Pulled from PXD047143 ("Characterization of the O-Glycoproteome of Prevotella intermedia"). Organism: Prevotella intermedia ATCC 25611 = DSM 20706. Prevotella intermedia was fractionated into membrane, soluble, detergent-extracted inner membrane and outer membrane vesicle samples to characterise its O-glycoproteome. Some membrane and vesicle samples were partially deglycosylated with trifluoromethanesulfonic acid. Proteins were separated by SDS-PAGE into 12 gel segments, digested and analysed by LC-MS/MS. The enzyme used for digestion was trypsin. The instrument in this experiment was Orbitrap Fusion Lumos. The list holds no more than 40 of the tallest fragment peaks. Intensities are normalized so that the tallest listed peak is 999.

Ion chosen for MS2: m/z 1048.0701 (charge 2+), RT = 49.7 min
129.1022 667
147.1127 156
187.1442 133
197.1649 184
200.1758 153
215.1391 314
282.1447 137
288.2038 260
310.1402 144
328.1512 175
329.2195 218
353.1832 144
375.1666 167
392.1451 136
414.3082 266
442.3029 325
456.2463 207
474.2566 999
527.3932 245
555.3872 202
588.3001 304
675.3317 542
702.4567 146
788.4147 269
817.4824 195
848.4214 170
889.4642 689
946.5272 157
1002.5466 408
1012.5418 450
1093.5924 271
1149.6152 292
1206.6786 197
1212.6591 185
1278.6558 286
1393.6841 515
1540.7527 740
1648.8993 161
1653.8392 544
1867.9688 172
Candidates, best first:
#1 KVTILFDEFITISNPTEK (prob. 0.50)
#2 KVTILFDEFITLSNPTEK (prob. 0.50)
Mass alone cannot separate the I and L versions.
Fragment matches, assuming the first:
147.1127,y1
474.2566,y4
588.3001,y5
675.3317,y6
788.4147,y7
889.4642,y8
1002.5466,y9
1149.6152,y10
1278.6558,y11
1393.6841,y12
1540.7527,y13
1653.8392,y14
1867.9688,y16
329.2195,b3
442.3029,b4
555.3872,b5
702.4567,b6
817.4824,b7
946.5272,b8
1093.5924,b9
1206.6786,b10
129.1022,y1-H2O
456.2463,y4-H2O
200.1758,a2
414.3082,a4
527.3932,a5
187.1442,internal-TI-CO
215.1391,internal-TI
310.1402,internal-PTE-H2O
328.1512,internal-PTE
392.1451,internal-FDE